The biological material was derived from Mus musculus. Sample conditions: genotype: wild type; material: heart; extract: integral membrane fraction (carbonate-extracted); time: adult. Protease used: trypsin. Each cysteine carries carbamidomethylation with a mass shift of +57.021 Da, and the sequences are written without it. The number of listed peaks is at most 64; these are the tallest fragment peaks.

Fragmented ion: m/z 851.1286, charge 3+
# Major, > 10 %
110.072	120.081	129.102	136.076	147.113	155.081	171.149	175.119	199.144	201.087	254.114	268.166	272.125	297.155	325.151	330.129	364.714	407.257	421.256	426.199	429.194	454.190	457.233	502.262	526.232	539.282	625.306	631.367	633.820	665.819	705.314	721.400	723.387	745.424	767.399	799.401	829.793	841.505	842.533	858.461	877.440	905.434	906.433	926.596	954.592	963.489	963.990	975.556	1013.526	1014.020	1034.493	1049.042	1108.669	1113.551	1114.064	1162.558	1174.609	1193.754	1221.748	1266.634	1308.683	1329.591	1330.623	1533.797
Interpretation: not identified